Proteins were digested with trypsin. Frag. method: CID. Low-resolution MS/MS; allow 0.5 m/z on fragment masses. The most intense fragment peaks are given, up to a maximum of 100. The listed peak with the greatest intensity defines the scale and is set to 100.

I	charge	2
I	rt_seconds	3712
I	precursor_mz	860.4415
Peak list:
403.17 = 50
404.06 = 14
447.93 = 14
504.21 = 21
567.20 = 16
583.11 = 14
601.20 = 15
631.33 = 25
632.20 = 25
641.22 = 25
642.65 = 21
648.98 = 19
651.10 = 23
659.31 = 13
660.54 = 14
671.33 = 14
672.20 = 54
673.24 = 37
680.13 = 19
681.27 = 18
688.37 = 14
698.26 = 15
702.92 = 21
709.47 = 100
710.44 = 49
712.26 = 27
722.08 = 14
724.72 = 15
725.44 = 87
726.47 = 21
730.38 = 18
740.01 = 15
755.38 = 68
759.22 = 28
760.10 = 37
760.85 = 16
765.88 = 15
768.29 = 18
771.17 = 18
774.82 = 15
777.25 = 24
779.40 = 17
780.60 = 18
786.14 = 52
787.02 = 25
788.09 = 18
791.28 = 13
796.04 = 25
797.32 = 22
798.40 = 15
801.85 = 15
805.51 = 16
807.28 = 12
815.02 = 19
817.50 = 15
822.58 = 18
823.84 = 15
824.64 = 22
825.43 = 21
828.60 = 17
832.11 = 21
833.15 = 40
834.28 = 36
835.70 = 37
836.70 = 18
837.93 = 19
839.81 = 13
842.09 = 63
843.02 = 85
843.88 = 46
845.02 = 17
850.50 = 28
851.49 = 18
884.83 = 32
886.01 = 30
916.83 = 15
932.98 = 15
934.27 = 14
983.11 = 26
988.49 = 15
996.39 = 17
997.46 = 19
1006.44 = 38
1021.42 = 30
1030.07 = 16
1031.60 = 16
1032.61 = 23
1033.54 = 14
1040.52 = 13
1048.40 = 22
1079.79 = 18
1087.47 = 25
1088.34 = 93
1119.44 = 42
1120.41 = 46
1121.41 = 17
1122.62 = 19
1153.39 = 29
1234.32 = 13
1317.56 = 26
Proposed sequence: TTLN[+0.9840]GISFVNPATPMR
How sure: 85%
Next best: none found
Formula: C75H122N20O24S | Monoisotopic mass: 1718.8662 Da | Precursor mass error: +1.3 ppm | Share of listed intensity explained: 17% | Observed mass: 1718.868 Da | Order taken from the database: T1-L3, N4-I6, F8-V9, P11-A12, P14-R16
Ions assigned: y3 = 403.17, y4 = 504.21, y6 = 672.20, y7 = 786.14, y9 = 1032.61, y10 = 1119.44, y13²⁺ = 702.92, b6 = 601.20, b7 = 688.37, b9 = 934.27, b10 = 1048.40, b13 = 1317.56, y7-H2O = 768.29, b6-H2O = 583.11, b7-NH3 = 671.33, y3 M+1 = 404.06, y7 M+1 = 787.02, y9 M+1 = 1033.54